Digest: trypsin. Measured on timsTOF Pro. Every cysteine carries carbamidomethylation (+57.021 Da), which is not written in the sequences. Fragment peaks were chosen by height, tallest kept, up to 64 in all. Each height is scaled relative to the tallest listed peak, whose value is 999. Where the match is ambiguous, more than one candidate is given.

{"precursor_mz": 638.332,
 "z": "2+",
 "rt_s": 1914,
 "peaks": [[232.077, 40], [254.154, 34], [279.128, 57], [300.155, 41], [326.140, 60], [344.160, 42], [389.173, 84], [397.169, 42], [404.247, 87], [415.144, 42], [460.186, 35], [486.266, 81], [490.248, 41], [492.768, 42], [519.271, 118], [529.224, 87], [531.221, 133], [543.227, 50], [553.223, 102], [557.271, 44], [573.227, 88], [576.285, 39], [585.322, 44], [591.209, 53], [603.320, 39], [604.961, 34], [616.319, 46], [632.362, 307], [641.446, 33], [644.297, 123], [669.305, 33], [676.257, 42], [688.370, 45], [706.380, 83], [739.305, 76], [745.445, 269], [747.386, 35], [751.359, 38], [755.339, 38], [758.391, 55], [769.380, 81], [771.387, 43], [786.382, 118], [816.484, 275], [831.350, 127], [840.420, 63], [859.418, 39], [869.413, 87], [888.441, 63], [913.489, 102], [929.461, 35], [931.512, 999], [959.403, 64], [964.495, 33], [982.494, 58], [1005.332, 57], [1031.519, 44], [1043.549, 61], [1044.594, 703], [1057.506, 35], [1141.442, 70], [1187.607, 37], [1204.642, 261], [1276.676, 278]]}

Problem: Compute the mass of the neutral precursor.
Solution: First m/z − 1.00728, then × 2: 1274.649 Da.

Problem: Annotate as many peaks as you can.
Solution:
404.25  y4
519.27  y5
632.36  y6
745.45  y7
816.48  y8
931.51  y9
1044.59  y10
1204.64  y11
232.08  b2
460.19  b4
531.22  b5
644.30  b6
913.49  y9-H2O
1187.61  y11-NH3
300.16  IDA internal

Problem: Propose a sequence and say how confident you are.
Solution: ACIDAILDGSIK
Est. probability: 0.99
Could also be: nothing close

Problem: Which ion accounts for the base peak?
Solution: m/z 931.512 is labelled y9, which refers to the last 9 residues (DAILDGSIK), charge 1+.